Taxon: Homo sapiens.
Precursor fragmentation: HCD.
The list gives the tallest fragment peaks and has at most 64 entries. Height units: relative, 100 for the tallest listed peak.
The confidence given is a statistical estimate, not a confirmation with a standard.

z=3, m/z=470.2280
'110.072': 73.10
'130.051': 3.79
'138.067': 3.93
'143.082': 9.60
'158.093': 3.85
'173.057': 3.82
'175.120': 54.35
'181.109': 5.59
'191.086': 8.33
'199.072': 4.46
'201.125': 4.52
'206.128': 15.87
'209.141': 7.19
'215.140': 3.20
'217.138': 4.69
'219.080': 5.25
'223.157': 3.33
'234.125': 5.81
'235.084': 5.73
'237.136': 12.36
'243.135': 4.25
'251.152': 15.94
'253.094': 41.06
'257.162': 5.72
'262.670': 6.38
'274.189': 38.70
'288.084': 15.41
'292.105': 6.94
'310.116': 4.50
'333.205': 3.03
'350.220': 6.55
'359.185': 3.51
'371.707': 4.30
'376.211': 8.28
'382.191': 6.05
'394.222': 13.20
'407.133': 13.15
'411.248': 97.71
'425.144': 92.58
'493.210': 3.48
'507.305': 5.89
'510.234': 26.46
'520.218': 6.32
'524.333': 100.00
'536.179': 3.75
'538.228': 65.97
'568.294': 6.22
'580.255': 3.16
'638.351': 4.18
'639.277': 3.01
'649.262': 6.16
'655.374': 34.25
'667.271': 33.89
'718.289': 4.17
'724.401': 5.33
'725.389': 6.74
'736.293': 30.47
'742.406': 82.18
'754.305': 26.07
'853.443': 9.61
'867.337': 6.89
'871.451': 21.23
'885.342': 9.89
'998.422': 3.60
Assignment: HDGDIESMLHVR (0.99)
Molecular formula: C58H93N19O20S; Calculated mass: 1407.6565 Da; Precursor error: +4.0 ppm; Matched intensity: 93%; Cleavages seen: 10 of 11; From protein: Raftlin-2 (RFTN2, Q52LD8); Observed mass: 1407.662 Da; Order taken from the database: H1-D2
Fragment assignments: {"110.072": "immonium H", "158.093": "y_1-NH3", "173.057": "int(DG)", "175.120": "y_1", "191.086": "int(SM-CO)", "206.128": "y_3²⁺", "209.141": "int(HV-CO)", "215.140": "int(IE-CO)", "219.080": "int(SM)", "223.157": "int(LH-CO)", "235.084": "b_2-H2O", "237.136": "int(HV)", "243.135": "int(IE)", "251.152": "int(LH)", "253.094": "b_2", "257.162": "y_2-NH3", "262.670": "y_4²⁺", "274.189": "y_2", "288.084": "int(DGD)", "292.105": "b_3-H2O", "310.116": "b_3", "350.220": "int(LHV)", "371.707": "y_6²⁺", "382.191": "int(MLH)", "394.222": "y_3-NH3", "407.133": "b_4-H2O", "411.248": "y_3", "425.144": "b_4", "507.305": "y_4-NH3", "510.234": "a_5", "520.218": "b_5-H2O", "524.333": "y_4", "538.228": "b_5", "638.351": "y_5-NH3", "639.277": "a_6", "649.262": "b_6-H2O", "655.374": "y_5", "667.271": "b_6", "724.401": "y_6-H2O", "736.293": "b_7-H2O", "742.406": "y_6", "754.305": "b_7", "853.443": "y_7-H2O", "867.337": "b_8-H2O", "871.451": "y_7", "885.342": "b_8", "998.422": "b_9"}